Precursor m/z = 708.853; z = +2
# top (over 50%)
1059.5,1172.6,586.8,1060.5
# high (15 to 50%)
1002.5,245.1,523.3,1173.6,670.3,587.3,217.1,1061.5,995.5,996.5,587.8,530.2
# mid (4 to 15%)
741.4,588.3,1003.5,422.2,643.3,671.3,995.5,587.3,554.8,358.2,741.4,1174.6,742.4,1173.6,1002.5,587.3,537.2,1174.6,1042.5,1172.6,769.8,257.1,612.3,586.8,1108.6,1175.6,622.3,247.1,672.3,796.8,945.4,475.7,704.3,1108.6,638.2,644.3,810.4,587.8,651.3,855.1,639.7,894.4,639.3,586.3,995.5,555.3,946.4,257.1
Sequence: MIIGGGM(ox)AFTFQK
Conf.: 0.99
Molecular formula: C64H101N15O17S2
Intensity explained: 62%
Source protein: Phosphoglycerate kinase (PGKP, Q66PT3)
Residues whose order the peaks leave open: G6-M7, F11-K13
Peak assignments: 217.1 a2 | 245.1 b2 | 257.1 y2-18 | 358.2 b3 | 422.2 y3 | 523.3 y4 | 530.2 y10^2+ | 586.8 y11^2+ | 643.3 y12^2+ | 670.3 y5 | 671.3 y5 iso1 | 741.4 y6 | 742.4 y6 iso1 | 894.4 b9 | 945.4 y8 | 995.5 b10 | 1002.5 y9 | 1042.5 y10-17 | 1059.5 y10 | 1060.5 y10 iso1 | 1172.6 y11

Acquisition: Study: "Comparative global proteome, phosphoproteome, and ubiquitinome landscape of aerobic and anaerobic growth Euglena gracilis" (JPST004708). The biological material was derived from Euglena gracilis. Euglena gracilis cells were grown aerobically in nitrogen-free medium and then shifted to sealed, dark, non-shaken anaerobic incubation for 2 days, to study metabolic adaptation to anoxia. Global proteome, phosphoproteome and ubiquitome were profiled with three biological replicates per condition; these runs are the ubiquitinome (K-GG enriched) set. Recorded for this sample: strain: NIES-48; material: cells; treatment: aerobic; medium: nitrogen-free modified Cramer-Myers medium pH 3.5; extract: K-epsilon-GG ubiquitin remnant peptide enrichment; method: timsTOF HT, 60 min gradient, DDA. The digestion used trypsin. The fragment scans are low resolution (about ±0.5 m/z).